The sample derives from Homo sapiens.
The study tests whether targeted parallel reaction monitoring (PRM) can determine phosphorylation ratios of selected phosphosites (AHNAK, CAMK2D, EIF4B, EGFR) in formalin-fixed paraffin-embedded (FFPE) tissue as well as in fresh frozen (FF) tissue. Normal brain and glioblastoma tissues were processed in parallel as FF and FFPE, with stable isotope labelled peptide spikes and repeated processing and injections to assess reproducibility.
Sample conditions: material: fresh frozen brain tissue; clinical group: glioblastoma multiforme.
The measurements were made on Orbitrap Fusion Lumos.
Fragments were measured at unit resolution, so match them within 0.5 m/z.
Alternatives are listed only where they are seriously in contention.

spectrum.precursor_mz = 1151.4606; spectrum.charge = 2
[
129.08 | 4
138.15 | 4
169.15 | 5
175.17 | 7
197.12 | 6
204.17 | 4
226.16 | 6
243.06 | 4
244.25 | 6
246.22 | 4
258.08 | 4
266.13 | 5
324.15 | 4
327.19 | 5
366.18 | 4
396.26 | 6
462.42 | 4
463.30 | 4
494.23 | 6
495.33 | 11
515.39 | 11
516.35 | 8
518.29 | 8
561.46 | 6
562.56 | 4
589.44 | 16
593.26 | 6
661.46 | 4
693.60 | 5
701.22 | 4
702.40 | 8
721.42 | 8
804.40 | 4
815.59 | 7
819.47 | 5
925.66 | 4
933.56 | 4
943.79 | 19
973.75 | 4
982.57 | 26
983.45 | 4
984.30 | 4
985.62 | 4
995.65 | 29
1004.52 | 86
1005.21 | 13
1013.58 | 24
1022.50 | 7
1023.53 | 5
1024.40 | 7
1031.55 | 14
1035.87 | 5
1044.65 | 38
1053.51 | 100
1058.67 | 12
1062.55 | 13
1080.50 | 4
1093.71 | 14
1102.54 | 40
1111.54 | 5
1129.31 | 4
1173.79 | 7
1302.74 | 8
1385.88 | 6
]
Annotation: 1102.54 = precursor-H3PO4++ | 943.79 = y9 | 589.44 = y6 | 1031.55 = b8-H3PO4 | 1058.67 = y10 | 702.40 = y7 | 721.42 = b6-H3PO4 | 1302.74 = y12 | 518.29 = y5 | 175.17 = y1 | 815.59 = y8 | 1173.79 = y11 | 593.26 = b5-H3PO4 | 494.23 = b4-H3PO4 | 1385.88 = y13-H3PO4 | 226.16 = b2-H3PO4 | 1111.54 = b8-H2O | 693.60 = y13-H3PO4++ | 819.47 = b6 | 327.19 = b3-H3PO4 | 246.22 = y2 | 1129.31 = b8 | 925.66 = y9-H2O | 324.15 = b2
Top candidate: S(ph)RTS(ph)VQT(ph)EDDQLIAGQSAR
Estimated confidence: low
Next best: SRT(ph)S(ph)VQT(ph)EDDQLIAGQSAR - very low; S(ph)RT(ph)SVQT(ph)EDDQLIAGQSAR - very low
The doubt is over which residue is modified.